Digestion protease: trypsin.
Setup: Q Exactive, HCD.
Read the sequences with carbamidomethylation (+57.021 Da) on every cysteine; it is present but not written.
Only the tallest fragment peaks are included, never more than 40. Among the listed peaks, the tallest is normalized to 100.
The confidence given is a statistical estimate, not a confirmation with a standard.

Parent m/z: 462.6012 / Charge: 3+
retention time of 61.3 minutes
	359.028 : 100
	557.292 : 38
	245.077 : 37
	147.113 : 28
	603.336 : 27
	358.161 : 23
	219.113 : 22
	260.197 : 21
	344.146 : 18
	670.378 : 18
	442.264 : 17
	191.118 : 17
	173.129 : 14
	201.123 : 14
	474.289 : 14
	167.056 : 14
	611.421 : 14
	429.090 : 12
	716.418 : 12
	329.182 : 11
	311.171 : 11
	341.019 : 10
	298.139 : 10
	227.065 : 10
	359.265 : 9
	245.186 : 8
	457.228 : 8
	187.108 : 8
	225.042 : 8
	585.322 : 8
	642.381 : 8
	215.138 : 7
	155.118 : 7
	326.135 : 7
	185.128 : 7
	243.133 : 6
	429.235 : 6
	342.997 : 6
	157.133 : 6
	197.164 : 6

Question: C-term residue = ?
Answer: Lysine (K).

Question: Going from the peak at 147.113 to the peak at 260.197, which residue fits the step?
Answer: The two peaks differ by 113.084; this matches leucine or isoleucine (L/I), residue mass 113.084.

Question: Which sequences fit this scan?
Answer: KAELDLLEDVIK (confident)

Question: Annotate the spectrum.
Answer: 147.113 y1 +K; 260.197 y2 +I; 359.265 y3 +V; 474.289 y4 +D; 603.336 y5 +E; 716.418 y6 +L; 329.182 b3 +KAE; 442.264 b4 +L; 557.292 b5 +D; 670.378 b6 +L; 585.322 y5-H2O; 311.171 b3-H2O; 642.381 a6; 326.135 internal EDV-H2O; 344.146 internal EDV; 358.161 internal ELD; 457.228 internal LEDV

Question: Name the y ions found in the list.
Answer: y1, y2, y3, y4, y5 and y6.

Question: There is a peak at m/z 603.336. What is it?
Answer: The peak at m/z 603.336 is y5: the last 5 residues (EDVIK), charge 1+.